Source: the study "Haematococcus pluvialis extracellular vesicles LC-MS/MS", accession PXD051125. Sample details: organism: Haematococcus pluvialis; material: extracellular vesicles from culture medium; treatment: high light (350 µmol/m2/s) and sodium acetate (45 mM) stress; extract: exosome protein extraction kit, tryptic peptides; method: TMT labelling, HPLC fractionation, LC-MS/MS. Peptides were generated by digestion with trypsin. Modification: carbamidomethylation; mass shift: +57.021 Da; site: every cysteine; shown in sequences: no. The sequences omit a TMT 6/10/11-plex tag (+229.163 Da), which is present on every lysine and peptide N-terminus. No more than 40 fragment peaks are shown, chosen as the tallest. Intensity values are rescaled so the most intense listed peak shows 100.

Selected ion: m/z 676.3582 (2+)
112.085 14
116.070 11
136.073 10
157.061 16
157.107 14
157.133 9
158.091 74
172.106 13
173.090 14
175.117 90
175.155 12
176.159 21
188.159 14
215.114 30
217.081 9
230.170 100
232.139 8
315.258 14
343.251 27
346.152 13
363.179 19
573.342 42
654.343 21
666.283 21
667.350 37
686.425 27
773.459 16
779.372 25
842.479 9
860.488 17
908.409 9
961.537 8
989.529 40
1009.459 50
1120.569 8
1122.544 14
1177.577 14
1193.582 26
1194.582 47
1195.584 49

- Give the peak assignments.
  175.117 y1+
232.139 y2+
363.179 y3+
666.283 y6+
779.372 y7+
908.409 y8+
1009.459 y9+
343.251 b1+
573.342 b3+
686.425 b4+
773.459 b5+
860.488 b6+
989.529 b7+
1120.569 b8+
157.107 y1-H2O+
158.091 y1-NH3+
215.114 y2-NH3+
346.152 y3-NH3+
842.479 b6-H2O+
315.258 a1+
961.537 a7+
667.350 parent-H2O++
217.081 int(SE)
112.085 R-NH3 immonium
230.170 whole tag

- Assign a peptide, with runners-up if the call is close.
  LTEISSEMGR [firm]